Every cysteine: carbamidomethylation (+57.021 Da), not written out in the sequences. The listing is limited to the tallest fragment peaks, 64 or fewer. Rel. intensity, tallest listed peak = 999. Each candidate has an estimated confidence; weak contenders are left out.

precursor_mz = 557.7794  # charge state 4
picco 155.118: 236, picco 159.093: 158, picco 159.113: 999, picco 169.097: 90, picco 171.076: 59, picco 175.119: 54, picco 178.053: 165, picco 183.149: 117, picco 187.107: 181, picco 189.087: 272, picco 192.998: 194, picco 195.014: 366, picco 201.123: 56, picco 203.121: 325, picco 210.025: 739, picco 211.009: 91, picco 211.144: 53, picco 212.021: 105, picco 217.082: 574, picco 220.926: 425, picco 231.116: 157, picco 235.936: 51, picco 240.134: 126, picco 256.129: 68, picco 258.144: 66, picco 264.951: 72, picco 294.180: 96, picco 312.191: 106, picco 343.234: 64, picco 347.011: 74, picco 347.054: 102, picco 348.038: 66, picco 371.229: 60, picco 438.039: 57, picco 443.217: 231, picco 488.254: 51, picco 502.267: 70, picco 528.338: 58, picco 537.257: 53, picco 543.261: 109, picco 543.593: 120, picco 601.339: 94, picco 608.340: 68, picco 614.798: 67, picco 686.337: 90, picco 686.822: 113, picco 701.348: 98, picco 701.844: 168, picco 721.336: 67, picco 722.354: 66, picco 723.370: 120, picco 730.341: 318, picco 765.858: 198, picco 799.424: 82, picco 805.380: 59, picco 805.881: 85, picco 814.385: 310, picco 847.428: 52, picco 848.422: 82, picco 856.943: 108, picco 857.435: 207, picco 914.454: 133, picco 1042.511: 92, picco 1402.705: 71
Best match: VMVTGLPASGSWQDLKDHMR
Probability correct: 0.99
Alternative assignments: none close
Modifications: none; Precursor error: +0.3 ppm; Explained intensity: 33%; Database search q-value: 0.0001
Labelled peaks: 159.09 immonium W, 175.12 y1, 203.12 a2, 231.12 b2, 240.13 int. VTG-18, 256.13 int. PAS, 258.14 int. VTG, 371.23 int. VTGL, 443.22 y3, 488.25 b5, 543.26 y14^3, 543.59 y14^3 M+1, 601.34 b6, 614.80 y9^2, 686.34 y5, 686.82 y11^2, 721.34 y12-18^2, 730.34 y12^2, 765.86 y13^2, 799.42 y6, 805.38 y14-18^2, 805.88 y14-18^2 M+1, 814.39 y14^2, 914.45 y7, 1042.51 y8

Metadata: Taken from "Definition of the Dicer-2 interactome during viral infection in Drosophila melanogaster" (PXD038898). The sample was prepared from Drosophila melanogaster. Whole flies lysed, anti-GFP immunoprecipitation (uMACS), methanol/ammonium acetate precipitation, reduction-alkylation, trypsin digestion; nanoLC C18 reversed-phase, Q Exactive Plus, positive mode DDA, HCD; spectral counting. Recorded for this sample: material: whole adult flies; extract: anti-GFP immunoprecipitate. Cleavage enzyme: trypsin.